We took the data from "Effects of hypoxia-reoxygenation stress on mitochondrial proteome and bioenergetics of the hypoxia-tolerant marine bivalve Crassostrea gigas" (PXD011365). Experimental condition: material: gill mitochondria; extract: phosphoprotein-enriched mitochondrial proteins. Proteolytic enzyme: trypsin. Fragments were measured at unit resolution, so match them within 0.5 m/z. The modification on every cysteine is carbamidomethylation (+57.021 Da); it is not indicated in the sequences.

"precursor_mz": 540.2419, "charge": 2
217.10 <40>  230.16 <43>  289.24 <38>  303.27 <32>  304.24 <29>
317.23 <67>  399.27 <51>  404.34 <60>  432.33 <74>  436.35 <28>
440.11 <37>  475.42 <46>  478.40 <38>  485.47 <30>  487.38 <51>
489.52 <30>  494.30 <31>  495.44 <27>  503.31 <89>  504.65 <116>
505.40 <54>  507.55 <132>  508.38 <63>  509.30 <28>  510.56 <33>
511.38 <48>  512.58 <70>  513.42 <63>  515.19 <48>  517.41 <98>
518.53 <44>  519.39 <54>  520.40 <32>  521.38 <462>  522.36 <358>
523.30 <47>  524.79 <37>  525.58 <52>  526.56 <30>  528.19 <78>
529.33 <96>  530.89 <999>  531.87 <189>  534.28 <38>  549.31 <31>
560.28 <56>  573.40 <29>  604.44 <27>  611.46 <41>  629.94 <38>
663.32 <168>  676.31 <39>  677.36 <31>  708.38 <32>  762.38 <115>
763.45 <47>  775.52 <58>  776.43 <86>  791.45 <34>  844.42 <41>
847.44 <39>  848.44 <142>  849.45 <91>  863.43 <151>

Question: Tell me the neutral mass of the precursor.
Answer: 1078.469 Da. Working: subtract the proton mass 1.00728 from the m/z, then multiply by 2.

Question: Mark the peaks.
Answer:
289.24 → y2 +NR
404.34 → y3 +D
503.31 → y4 +V
663.32 → y5 +C
776.43 → y6 +L
863.43 → y7 +S
217.10 → b2 +SE
676.31 → b6
791.45 → b7 +D
399.27 → b4-18
549.31 → a5
530.89 → prec-18(2+)

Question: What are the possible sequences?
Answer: SESLCVDNR
Confidence: 99%

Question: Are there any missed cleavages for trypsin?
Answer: No missed sites.

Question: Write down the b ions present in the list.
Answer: b2, b6 and b7.

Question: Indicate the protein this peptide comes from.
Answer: Guanylate cyclase (A0A8W8I528), residues 1097 to 1105; it is shared, with other genes numbering 1.